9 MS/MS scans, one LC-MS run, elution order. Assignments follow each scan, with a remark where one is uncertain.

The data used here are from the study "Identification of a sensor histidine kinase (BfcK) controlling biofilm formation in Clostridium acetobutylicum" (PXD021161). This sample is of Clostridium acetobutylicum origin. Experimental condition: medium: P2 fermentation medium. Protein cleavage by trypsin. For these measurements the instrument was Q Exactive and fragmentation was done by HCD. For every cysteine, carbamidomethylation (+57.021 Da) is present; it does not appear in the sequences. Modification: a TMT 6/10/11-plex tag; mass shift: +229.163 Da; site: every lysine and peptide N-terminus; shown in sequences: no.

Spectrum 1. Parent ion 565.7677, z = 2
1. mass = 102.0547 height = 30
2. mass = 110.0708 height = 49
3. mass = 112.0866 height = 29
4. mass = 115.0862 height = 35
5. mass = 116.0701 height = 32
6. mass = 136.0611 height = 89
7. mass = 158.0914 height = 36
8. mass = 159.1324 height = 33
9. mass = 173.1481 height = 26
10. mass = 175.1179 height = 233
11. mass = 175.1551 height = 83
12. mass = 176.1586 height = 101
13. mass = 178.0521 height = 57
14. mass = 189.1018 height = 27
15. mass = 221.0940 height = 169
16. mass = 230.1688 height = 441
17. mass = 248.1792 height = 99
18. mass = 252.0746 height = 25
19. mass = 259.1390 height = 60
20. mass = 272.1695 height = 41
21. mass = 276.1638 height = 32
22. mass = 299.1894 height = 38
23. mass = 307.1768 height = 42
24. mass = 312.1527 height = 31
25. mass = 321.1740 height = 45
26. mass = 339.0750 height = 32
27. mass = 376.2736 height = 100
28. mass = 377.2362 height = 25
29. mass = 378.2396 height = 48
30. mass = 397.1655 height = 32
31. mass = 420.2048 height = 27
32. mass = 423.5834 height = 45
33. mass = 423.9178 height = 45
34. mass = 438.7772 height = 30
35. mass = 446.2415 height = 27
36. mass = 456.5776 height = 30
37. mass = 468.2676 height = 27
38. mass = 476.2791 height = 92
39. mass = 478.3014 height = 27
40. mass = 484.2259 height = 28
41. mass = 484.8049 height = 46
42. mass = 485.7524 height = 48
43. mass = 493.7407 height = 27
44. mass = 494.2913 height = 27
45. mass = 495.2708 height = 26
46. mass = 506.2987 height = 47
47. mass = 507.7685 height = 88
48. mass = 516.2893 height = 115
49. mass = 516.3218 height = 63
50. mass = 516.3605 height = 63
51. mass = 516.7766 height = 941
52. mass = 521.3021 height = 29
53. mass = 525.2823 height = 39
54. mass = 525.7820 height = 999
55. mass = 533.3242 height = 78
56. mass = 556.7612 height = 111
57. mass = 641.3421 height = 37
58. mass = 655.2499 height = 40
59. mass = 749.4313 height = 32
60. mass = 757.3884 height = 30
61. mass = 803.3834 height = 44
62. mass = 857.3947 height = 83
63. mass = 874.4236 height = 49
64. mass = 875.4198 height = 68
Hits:
1. S(ph)EESITR (0.40)
Peaks accounted for: 102.0547 [imm(E)], 112.0866 [imm(R-NH3)], 158.0914 [y1-NH3], 175.1179 [y1], 230.1688 [tag ion], 259.1390 [y2-NH3], 276.1638 [y2], 397.1655 [b1], 476.2791 [y4], 516.7766 [precursor-H3PO4++], 556.7612 [precursor-H2O++], 655.2499 [b3], 757.3884 [b5-H3PO4]

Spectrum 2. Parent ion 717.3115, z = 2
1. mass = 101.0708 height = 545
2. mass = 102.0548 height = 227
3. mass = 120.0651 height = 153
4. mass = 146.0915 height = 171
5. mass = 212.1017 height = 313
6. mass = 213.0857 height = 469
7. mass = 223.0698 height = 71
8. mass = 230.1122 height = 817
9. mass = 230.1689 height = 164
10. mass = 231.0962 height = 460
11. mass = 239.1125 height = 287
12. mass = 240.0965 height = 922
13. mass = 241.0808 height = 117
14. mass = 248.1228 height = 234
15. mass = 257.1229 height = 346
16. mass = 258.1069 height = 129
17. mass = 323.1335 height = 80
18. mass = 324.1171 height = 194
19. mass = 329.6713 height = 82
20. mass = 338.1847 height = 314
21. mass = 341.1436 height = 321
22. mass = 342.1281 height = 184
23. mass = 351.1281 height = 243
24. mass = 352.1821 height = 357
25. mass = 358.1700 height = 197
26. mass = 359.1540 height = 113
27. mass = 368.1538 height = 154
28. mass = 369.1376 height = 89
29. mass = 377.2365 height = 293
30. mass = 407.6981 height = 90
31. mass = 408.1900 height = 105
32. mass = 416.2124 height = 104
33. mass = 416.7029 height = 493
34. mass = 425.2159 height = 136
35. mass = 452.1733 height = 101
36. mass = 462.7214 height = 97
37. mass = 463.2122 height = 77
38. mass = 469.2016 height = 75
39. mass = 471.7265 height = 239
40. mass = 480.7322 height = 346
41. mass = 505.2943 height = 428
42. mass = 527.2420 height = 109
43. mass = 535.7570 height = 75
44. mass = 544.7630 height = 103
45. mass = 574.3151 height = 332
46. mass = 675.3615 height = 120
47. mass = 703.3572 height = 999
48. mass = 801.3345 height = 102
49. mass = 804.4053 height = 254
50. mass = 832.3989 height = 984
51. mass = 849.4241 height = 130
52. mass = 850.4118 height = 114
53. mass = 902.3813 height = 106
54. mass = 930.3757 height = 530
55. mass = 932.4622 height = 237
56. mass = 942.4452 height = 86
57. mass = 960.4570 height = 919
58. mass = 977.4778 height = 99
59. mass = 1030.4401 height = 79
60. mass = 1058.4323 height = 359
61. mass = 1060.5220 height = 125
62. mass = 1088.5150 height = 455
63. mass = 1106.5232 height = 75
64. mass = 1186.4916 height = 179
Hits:
1. FQS(ph)EEQQQT (0.99)
Organism: Bos taurus
Peaks accounted for: 101.0708 [imm(Q)], 102.0548 [y1-H2O], 120.0651 [y1], 230.1122 [y2-H2O], 230.1689 [tag ion], 231.0962 [y2-NH3], 240.0965 [internal EQ-H2O], 248.1228 [y2], 257.1229 [internal QQ], 258.1069 [internal EQ], 358.1700 [y3-H2O], 359.1540 [y3-NH3], 377.2365 [b1], 505.2943 [b2], 574.3151 [b3-H3PO4], 703.3572 [b4-H3PO4], 801.3345 [b4], 832.3989 [b5-H3PO4], 902.3813 [a5], 930.3757 [b5], 960.4570 [b6-H3PO4], 1030.4401 [a6], 1058.4323 [b6], 1088.5150 [b7-H3PO4], 1186.4916 [b7]

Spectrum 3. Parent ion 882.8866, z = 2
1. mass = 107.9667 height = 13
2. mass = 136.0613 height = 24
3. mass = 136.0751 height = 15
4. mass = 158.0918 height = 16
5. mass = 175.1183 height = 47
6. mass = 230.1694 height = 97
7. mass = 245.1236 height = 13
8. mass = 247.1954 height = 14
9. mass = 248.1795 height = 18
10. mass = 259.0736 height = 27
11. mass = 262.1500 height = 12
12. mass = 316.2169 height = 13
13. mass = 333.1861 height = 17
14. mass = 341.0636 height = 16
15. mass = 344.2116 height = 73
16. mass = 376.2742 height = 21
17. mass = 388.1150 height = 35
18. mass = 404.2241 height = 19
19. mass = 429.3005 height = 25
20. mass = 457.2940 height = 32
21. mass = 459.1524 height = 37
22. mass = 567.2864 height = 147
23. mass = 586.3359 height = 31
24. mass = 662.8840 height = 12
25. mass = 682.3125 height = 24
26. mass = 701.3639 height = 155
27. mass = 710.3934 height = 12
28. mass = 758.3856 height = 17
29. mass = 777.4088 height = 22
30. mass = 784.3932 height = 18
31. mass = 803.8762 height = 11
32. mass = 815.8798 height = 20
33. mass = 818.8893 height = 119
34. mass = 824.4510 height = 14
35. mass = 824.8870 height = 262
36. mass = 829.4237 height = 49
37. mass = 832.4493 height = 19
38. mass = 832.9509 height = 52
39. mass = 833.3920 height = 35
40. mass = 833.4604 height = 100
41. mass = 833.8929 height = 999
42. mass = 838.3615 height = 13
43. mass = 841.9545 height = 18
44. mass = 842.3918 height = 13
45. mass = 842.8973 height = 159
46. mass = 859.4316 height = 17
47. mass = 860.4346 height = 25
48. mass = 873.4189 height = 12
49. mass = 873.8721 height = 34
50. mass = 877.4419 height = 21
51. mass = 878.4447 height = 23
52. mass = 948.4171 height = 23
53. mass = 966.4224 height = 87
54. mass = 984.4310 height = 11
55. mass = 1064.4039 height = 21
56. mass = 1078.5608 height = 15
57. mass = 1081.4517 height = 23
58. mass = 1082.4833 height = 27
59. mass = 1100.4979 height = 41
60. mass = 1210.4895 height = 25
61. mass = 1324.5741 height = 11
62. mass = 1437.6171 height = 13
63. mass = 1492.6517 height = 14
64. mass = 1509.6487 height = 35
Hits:
1. NIEN(deam)GAS(ph)SDYAASR (0.90)
Organism: Clostridium acetobutylicum
Peaks accounted for: 136.0751 [imm(Y)], 158.0918 [y1-NH3], 175.1183 [y1], 230.1694 [tag ion], 245.1236 [y2-NH3], 262.1500 [y2], 316.2169 [a1], 333.1861 [y3], 344.2116 [b1], 404.2241 [y4], 429.3005 [a2], 457.2940 [b2], 567.2864 [y5], 586.3359 [b3], 682.3125 [y6], 701.3639 [b4], 758.3856 [b5], 829.4237 [b6], 833.8929 [precursor-H3PO4++], 838.3615 [y8-H3PO4], 873.8721 [precursor-H2O++], 966.4224 [y10-H3PO4], 1064.4039 [y10], 1081.4517 [y11-H3PO4], 1100.4979 [b9-H3PO4], 1210.4895 [y12-H3PO4]

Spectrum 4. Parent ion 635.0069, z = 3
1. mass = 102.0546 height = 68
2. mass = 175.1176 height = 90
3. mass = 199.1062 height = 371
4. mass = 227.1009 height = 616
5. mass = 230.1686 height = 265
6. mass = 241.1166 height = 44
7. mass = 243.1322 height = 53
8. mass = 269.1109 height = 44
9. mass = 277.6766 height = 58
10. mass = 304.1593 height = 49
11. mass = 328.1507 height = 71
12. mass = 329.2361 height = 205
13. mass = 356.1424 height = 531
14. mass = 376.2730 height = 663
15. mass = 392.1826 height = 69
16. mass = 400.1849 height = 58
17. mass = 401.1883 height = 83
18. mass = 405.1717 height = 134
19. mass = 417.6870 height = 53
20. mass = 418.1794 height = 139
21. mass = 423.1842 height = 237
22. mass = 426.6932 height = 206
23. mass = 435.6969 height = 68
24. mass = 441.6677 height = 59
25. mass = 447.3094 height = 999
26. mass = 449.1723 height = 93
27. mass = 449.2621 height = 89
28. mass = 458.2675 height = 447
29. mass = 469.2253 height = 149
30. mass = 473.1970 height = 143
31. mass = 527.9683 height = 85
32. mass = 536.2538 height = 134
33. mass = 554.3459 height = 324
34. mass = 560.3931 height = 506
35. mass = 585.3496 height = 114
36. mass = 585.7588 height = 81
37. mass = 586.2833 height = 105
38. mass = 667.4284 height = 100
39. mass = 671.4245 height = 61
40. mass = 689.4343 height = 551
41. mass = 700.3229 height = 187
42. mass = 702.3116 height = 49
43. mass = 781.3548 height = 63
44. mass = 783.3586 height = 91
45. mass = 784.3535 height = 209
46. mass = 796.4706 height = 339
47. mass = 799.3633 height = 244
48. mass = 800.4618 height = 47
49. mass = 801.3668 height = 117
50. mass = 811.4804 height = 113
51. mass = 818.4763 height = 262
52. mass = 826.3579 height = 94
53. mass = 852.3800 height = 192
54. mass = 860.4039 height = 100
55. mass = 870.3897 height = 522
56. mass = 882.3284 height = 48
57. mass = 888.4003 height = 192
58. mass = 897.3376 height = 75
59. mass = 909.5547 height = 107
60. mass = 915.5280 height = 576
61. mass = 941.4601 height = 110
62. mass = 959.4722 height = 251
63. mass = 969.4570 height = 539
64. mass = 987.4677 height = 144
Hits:
1. Y(ph)LNTSVPEELAK isolated at M+1 (0.99)
Organism: Clostridium acetobutylicum
Peaks accounted for: 102.0546 [imm(E)], 199.1062 [internal PE-CO], 227.1009 [internal PE], 230.1686 [tag ion], 243.1322 [internal EL], 356.1424 [internal PEE], 376.2730 [y1], 447.3094 [y2], 449.2621 [y6-H2O++], 458.2675 [y6++], 469.2253 [internal PEEL], 473.1970 [b1], 560.3931 [y3], 586.2833 [b2], 671.4245 [y4-H2O], 689.4343 [y4], 700.3229 [b3], 783.3586 [b4-H2O], 800.4618 [y5-H2O], 801.3668 [b4], 818.4763 [y5], 860.4039 [a5], 870.3897 [b5-H2O], 888.4003 [b5], 915.5280 [y6], 959.4722 [a6], 969.4570 [b6-H2O], 987.4677 [b6]

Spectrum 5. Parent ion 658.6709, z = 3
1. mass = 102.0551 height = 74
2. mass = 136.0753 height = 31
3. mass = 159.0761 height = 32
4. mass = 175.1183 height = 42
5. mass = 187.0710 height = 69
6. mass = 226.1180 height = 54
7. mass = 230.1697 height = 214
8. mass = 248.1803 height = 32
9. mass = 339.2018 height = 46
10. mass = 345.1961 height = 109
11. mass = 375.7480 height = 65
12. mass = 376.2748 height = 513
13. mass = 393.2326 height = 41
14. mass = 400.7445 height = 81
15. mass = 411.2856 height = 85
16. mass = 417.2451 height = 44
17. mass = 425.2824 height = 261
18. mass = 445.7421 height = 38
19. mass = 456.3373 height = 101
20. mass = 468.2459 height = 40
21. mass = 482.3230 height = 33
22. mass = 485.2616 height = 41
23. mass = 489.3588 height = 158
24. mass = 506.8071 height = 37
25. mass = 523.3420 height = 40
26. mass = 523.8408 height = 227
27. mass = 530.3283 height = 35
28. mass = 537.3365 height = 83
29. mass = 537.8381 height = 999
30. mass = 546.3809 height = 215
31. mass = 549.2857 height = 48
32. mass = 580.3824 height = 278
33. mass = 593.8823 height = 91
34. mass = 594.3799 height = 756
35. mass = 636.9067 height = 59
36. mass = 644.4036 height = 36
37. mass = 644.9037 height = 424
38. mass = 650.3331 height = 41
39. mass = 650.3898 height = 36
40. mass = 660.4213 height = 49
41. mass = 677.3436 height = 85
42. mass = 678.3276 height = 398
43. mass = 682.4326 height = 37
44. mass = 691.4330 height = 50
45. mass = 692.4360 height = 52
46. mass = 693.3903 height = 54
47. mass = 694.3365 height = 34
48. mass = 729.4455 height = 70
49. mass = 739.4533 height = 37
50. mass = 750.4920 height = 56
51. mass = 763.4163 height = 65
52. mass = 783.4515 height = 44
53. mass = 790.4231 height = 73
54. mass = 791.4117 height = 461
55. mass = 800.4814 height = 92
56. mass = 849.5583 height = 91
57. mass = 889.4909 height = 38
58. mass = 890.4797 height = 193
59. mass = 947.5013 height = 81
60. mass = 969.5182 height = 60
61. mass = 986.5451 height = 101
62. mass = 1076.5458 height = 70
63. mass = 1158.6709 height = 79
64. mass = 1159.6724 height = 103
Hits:
1. N(deam)GFEIVGEAS(ph)NGLK (0.90)
Organism: Clostridium acetobutylicum
Peaks accounted for: 102.0551 [imm(E)], 230.1697 [tag ion], 345.1961 [b1], 376.2748 [y1], 400.7445 [y6-H3PO4++], 489.3588 [y2], 546.3809 [y3], 549.2857 [b3], 650.3331 [a4], 660.4213 [y4], 678.3276 [b4], 729.4455 [y5-H3PO4], 763.4163 [a5], 791.4117 [b5], 800.4814 [y6-H3PO4], 890.4797 [b6], 947.5013 [b7], 986.5451 [y8-H3PO4], 1076.5458 [b8]

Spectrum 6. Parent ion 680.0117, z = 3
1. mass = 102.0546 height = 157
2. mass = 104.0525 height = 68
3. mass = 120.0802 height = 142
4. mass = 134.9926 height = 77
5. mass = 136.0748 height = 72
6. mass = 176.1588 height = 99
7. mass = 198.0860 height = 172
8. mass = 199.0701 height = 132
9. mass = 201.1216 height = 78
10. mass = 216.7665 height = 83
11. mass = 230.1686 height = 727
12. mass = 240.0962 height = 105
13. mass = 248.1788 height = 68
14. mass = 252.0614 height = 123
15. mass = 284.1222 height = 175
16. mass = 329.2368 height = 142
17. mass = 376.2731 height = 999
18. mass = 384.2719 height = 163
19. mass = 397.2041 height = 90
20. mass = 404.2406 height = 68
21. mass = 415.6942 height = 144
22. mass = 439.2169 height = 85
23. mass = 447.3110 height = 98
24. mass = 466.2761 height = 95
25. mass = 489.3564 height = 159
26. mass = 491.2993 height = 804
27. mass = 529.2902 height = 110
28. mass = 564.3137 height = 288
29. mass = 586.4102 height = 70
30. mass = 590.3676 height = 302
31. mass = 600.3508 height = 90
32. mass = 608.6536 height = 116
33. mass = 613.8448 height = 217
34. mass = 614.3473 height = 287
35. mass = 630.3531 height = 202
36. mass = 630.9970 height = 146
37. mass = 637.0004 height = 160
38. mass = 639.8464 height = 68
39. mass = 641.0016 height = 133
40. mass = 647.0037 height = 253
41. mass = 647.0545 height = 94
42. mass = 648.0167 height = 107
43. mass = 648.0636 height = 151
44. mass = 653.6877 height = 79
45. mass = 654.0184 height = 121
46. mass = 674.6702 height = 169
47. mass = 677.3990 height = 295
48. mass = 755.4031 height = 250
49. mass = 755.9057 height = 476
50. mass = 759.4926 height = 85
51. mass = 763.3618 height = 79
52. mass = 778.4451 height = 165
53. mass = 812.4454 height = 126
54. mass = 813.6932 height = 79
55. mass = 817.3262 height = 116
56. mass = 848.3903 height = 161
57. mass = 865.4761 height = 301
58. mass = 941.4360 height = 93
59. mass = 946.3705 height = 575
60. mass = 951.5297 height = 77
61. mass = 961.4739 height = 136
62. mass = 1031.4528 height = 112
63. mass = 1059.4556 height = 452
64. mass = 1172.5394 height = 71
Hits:
1. FGS(ph)TDELISTSVDK isolated at M+1 (0.55)
2. FGST(ph)DELISTSVDK isolated at M+1 (0.45)
Organism: Clostridium acetobutylicum
Peaks accounted for, taking the likeliest candidate: 102.0546 [imm(E)], 120.0802 [imm(F)], 230.1686 [tag ion], 376.2731 [y1], 491.2993 [y2], 590.3676 [y3], 677.3990 [y4], 778.4451 [y5], 817.3262 [b5], 848.3903 [b6-H3PO4], 865.4761 [y6], 946.3705 [b6], 961.4739 [b7-H3PO4], 1031.4528 [a7], 1059.4556 [b7], 1172.5394 [b8]

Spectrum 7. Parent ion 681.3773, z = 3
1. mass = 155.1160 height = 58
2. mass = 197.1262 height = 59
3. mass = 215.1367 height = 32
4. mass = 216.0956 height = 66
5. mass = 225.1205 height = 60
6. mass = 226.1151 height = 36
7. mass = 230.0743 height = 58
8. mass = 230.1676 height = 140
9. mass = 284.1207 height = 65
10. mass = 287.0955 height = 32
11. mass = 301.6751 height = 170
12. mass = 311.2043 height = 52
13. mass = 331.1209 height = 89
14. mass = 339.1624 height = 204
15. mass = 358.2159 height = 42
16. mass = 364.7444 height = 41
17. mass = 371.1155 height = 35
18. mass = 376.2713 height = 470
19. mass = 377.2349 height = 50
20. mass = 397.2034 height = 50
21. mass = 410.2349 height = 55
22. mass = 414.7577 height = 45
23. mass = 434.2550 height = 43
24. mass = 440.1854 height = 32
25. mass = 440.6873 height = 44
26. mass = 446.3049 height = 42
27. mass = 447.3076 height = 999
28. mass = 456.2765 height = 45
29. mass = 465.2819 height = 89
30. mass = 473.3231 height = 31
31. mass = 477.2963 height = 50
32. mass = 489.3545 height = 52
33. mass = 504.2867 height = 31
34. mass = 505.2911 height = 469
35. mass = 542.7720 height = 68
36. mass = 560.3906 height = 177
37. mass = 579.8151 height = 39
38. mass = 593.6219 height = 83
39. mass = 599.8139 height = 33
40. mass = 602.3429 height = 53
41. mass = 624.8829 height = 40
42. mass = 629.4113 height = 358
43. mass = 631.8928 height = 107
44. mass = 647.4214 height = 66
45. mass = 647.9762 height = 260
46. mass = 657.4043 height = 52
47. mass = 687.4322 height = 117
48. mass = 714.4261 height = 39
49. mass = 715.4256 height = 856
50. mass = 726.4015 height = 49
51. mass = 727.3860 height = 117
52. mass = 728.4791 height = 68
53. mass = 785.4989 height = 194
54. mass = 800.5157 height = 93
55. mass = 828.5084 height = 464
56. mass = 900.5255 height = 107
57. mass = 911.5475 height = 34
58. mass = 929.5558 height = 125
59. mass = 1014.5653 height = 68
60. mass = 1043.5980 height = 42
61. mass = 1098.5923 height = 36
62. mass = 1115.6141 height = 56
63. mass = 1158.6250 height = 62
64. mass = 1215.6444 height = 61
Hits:
1. FGAPLITNDGVS(ph)IAK isolated at M+1 (0.99)
Organism: Clostridium acetobutylicum
Peaks accounted for: 197.1262 [internal IT-H2O], 215.1367 [internal IT], 216.0956 [internal TN], 226.1151 [internal GAP], 230.0743 [internal ND], 230.1676 [tag ion], 287.0955 [internal NDG], 331.1209 [internal TND], 364.7444 [y5-H3PO4++], 376.2713 [y1], 377.2349 [b1], 434.2550 [b2], 447.3076 [y2], 477.2963 [a3], 505.2911 [b3], 560.3906 [y3], 602.3429 [b4], 629.4113 [y4-H3PO4], 687.4322 [a5], 715.4256 [b5], 727.3860 [y4], 728.4791 [y5-H3PO4], 785.4989 [y6-H3PO4], 800.5157 [a6], 828.5084 [b6], 900.5255 [y7-H3PO4], 911.5475 [b7-H2O], 929.5558 [b7], 1014.5653 [y8-H3PO4], 1043.5980 [b8], 1115.6141 [y9-H3PO4], 1158.6250 [b9], 1215.6444 [b10]

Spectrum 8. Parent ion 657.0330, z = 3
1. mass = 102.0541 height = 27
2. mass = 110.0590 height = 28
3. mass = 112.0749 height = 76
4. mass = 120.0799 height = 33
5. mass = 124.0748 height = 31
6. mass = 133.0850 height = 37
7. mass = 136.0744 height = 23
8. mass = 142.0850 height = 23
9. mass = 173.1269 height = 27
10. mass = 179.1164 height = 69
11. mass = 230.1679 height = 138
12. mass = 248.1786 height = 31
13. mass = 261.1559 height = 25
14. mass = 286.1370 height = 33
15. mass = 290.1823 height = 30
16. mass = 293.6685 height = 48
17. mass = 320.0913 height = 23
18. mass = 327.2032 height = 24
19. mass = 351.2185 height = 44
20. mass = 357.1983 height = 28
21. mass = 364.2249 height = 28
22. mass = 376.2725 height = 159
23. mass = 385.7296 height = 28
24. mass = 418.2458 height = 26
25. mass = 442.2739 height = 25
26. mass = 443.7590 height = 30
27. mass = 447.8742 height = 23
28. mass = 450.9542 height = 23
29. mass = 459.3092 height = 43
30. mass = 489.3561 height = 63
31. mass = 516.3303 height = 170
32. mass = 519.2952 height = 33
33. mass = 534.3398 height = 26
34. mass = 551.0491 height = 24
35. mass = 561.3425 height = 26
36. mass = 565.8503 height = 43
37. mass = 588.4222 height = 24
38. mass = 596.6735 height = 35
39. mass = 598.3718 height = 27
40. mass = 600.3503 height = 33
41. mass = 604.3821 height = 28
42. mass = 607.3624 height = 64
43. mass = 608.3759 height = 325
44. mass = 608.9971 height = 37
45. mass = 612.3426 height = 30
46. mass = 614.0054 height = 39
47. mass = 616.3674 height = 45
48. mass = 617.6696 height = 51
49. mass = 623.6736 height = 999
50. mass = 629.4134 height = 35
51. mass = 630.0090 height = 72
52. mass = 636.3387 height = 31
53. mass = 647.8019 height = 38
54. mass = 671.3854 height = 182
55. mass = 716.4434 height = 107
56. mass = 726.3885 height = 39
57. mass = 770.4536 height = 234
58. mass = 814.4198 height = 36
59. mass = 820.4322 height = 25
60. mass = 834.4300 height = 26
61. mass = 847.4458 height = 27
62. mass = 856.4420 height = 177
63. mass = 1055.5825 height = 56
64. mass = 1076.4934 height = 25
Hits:
1. IDAAAVIGDVSLGT(ph)K isolated at M+1 (0.80)
2. IDAAAVIGDVS(ph)LGTK isolated at M+1 (0.15)
Organism: Clostridium acetobutylicum
Peaks accounted for, taking the likeliest candidate: 230.1679 [tag ion], 286.1370 [internal IGD], 376.2725 [y1], 459.3092 [y2-H3PO4], 516.3303 [y3-H3PO4], 600.3503 [b4], 629.4134 [y4-H3PO4], 671.3854 [b5], 716.4434 [y5-H3PO4], 770.4536 [b6], 814.4198 [y5], 1055.5825 [b9]

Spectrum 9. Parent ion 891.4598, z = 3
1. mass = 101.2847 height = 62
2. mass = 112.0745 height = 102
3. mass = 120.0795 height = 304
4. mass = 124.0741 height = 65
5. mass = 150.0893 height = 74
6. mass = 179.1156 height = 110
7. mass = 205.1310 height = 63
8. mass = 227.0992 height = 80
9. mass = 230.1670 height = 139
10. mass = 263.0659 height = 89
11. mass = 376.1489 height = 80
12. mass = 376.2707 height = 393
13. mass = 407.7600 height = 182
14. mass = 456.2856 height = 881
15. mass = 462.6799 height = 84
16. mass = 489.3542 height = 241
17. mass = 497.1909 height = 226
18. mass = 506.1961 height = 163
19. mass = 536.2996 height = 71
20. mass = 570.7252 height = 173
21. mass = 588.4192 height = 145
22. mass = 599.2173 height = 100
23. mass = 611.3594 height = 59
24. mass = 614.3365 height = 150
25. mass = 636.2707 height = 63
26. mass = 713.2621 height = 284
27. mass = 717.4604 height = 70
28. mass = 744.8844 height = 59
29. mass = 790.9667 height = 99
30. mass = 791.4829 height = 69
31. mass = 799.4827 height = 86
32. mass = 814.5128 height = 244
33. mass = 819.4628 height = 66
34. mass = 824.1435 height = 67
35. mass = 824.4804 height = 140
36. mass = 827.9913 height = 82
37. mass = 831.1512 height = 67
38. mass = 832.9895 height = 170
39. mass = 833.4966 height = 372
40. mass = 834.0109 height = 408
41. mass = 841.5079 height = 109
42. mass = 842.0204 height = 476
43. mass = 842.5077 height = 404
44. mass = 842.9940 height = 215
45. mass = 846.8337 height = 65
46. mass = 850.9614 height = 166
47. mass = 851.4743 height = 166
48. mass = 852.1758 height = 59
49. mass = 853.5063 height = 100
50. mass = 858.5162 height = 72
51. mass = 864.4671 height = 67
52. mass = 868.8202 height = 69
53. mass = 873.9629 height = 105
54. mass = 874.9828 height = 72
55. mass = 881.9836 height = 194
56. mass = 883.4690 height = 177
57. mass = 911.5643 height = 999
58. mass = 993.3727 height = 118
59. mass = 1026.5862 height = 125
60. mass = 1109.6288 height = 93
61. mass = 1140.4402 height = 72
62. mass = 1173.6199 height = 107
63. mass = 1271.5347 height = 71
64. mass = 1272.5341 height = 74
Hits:
1. SS(ph)DNPNSFILIM(ox)DPPEVIK isolated at M+2 (0.65)
2. S(ph)SDNPNSFILIM(ox)DPPEVIK isolated at M+2 (0.35)
Organism: Clostridium acetobutylicum
Peaks accounted for, taking the likeliest candidate: 120.0795 [imm(F)], 227.0992 [internal PE], 230.1670 [tag ion], 263.0659 [internal M(ox)D], 376.1489 [internal IM(ox)D], 376.2707 [y1], 407.7600 [y5++], 456.2856 [y6++], 489.3542 [y2], 536.2996 [internal PPEVI], 588.4192 [y3], 599.2173 [b3], 713.2621 [b4], 717.4604 [y4], 814.5128 [y5], 911.5643 [y6], 993.3727 [b7-H2O], 1026.5862 [y7], 1109.6288 [y8-CH4SO], 1140.4402 [b8-H2O], 1173.6199 [y8], 1271.5347 [b9], 1272.5341 [b9 M+1]